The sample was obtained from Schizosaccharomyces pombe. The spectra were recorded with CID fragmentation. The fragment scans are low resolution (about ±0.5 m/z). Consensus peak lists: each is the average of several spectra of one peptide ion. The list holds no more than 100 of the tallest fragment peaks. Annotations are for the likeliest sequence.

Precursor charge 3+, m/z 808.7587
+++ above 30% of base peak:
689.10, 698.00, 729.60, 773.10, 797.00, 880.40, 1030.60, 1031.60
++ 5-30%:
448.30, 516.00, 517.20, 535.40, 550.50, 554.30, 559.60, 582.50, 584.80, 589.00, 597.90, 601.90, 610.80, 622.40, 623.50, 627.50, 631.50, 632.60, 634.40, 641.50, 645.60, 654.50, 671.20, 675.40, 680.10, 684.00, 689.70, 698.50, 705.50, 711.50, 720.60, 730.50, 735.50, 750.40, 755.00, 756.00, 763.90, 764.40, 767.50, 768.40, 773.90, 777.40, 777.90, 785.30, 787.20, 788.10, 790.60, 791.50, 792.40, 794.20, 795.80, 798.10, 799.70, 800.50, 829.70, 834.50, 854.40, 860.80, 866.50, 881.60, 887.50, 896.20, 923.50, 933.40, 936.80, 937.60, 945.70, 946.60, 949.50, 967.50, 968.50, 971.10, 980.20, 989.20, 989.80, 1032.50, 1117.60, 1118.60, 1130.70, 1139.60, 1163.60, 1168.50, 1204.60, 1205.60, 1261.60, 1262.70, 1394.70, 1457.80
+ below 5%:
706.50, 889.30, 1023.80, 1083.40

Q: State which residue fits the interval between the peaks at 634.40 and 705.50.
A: The distance between the peaks is 71.10, which fits the residue mass of alanine (A), 71.04.

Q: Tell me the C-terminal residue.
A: K (lysine).

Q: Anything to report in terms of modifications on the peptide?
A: None to report.

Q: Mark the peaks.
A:
448.30 y(4)
535.40 y(5) +S
634.40 y(6) +V
705.50 y(7) +A
834.50 y(8) +E
933.40 y(9) +V
1030.60 y(10) +P
516.00 y(10)^2
1117.60 y(11) +S
1204.60 y(12) +S
1261.60 y(13) +G
631.50 y(13)^2
1457.80 y(15) +PV
729.60 y(15)^2
773.10 y(16)^2 +S
829.70 y(17)^2 +I
767.50 b(7)
880.40 b(8) +I
967.50 b(9) +S
1163.60 b(11) +PV
582.50 b(11)^2
610.80 b(12)^2 +G
654.50 b(13)^2 +S
1394.70 b(14) +S
698.00 b(14)^2
795.80 b(16)^2 +PV
896.20 b(18)^2 +EA
945.70 b(19)^2 +V
989.20 b(20)^2 +S
1139.60 b(23)^2 +STL
750.40 b(7)-NH3
949.50 b(9)-H2O
689.10 b(14)-H2O^2
980.20 b(20)-H2O^2
706.50 y(7) M+1
768.40 b(7) M+1
881.60 b(8) M+1
968.50 b(9) M+1
1031.60 y(10) M+1
1118.60 y(11) M+1
1205.60 y(12) M+1
1262.70 y(13) M+1

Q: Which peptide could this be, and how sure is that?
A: TTHENAIISPVGSSPVEAVSSTLK - very high, 99%